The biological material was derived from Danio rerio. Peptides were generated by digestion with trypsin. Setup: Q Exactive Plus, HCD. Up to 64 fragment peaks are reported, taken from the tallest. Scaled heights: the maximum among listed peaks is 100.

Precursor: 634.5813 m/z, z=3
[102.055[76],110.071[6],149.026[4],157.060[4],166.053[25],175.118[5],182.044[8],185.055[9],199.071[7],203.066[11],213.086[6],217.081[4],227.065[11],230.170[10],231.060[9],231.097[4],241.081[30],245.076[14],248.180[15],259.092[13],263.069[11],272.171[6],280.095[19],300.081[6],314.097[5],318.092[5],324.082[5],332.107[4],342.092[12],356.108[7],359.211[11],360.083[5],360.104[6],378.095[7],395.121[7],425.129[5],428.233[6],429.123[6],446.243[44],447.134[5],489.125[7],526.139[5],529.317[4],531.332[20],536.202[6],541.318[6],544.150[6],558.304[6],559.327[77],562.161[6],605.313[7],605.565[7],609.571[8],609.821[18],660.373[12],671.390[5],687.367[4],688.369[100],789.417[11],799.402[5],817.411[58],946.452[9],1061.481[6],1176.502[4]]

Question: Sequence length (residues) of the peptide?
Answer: Length: 14 residues.

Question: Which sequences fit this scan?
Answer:
- (tmt)-ESLEEEDDSDEDNM(ox) | 0.99

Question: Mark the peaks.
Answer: 102.055 [imm(E)], 166.053 [y1], 185.055 [internal DS-H2O], 203.066 [internal DS], 217.081 [internal ED-CO], 227.065 [internal ED-H2O], 230.170 [cleaved tag], 231.060 [internal DD], 231.097 [internal EE-CO], 241.081 [internal EE-H2O], 245.076 [internal ED], 259.092 [internal EE], 263.069 [y2-NH3], 280.095 [y2], 300.081 [internal DDS-H2O], 314.097 [internal SDE-H2O], 318.092 [internal DDS], 332.107 [internal SDE], 342.092 [internal EDD-H2O], 359.211 [b1], 360.104 [internal EDD], 378.095 [y3-NH3], 395.121 [y3], 428.233 [b2-H2O], 446.243 [b2], 447.134 [internal EDDS], 531.332 [a3], 541.318 [b3-H2O], 559.327 [b3], 660.373 [a4], 688.369 [b4], 789.417 [a5], 799.402 [b5-H2O], 817.411 [b5], 946.452 [b6], 1061.481 [b7], 1176.502 [b8]

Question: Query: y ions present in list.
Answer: y1, y2 and y3.

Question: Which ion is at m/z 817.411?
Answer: For m/z 817.411, the assignment is b5: the first 5 residues (ESLEE), charge 1+.

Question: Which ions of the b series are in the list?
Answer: b1, b2, b3, b4, b5, b6, b7 and b8.